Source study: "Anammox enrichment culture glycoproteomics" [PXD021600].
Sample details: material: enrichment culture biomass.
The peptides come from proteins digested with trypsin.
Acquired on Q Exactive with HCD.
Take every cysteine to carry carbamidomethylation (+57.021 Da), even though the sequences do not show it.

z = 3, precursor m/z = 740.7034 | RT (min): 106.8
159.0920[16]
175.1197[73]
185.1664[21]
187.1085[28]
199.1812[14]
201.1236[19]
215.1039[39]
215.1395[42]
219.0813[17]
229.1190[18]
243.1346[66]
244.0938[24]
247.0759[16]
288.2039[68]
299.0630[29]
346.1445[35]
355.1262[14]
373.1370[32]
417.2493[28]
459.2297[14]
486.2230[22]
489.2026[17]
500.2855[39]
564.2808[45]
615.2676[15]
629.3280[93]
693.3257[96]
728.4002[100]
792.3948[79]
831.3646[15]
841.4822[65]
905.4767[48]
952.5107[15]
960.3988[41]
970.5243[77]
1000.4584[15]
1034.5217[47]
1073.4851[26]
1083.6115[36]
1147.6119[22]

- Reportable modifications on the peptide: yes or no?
  Yes, the peptide carries oxidation on M15.

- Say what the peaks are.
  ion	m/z
y1	175.1197
a2	187.1085
internal-VE-CO	201.1236
b2	215.1039
internal-LE-CO	215.1395
internal-DM-CO	219.0813
internal-VE	229.1190
internal-LE	243.1346
internal-DQ	244.0938
internal-DM	247.0759
y2	288.2039
b3	346.1445
internal-EDQ-H2O	355.1262
internal-EDQ	373.1370
y3	417.2493
b4	459.2297
internal-LEDQ	486.2230
internal-DMLE	489.2026
y4-CH4SO	500.2855
y4	564.2808
y5-CH4SO	629.3280
y5	693.3257
y6-CH4SO	728.4002
y6	792.3948
b7	831.3646
y7-CH4SO	841.4822
y7	905.4767
b8	960.3988
y8-CH4SO	970.5243
y8	1034.5217
b9	1073.4851
y9-CH4SO	1083.6115
y9	1147.6119

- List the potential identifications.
  VDMLEDQELLELVEM[Oxidation]EIR (0.99)

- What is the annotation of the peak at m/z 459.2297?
  That peak, m/z 459.2297, is b4: the first 4 residues (VDML), charge 1+.